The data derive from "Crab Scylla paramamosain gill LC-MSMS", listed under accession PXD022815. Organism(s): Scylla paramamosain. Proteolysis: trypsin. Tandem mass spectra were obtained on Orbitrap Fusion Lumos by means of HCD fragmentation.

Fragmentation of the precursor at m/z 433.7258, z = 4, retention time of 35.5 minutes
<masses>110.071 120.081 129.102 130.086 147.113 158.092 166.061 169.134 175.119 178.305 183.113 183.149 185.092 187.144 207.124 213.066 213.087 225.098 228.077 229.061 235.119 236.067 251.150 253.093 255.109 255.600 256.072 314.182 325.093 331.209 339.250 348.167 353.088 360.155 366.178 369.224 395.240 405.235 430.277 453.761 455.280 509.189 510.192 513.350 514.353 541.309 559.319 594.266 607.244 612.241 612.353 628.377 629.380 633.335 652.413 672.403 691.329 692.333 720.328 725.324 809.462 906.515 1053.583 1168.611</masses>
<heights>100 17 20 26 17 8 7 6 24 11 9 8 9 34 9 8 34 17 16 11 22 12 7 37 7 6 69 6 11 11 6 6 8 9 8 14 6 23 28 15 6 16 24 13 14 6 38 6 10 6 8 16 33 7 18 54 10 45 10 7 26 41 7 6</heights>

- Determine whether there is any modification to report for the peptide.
  No, none to report.

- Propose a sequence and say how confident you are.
  TLDHPDFPHLEVGVR
Probability correct: 99%

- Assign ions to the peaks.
  imm. H (110.071) | imm. F (120.081) | y1-NH3 (158.092) | y1 (175.119) | PD-CO internal (185.092) | a2 (187.144) | HP-CO internal (207.124) | PD internal (213.087) | DH-CO internal (225.098) | HP internal (235.119) | HL internal (251.150) | DH internal (253.093) | y3-NH3 (314.182) | y3 (331.209) | PDF internal (360.155) | LDH internal (366.178) | y7++ (405.235) | y4 (430.277) | y8++ (453.761) | y5-H2O (541.309) | y5 (559.319) | PDFPH internal (594.266) | y11++ (633.335) | y6 (672.403) | b12-H2O++ (692.333) | y7 (809.462) | y8 (906.515) | y9 (1053.583) | y10 (1168.611)

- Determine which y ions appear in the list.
  y1, y3, y4, y5, y6, y7, y8, y9, y10 and y11.

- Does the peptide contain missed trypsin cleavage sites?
  None.

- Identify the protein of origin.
  Peptidase S1 domain-containing protein (O3P69_001225, A0AAW0UPB3), residues 196 to 210.

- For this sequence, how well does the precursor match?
  Since the calculated m/z is 433.7258, the error works out to 0.0 ppm.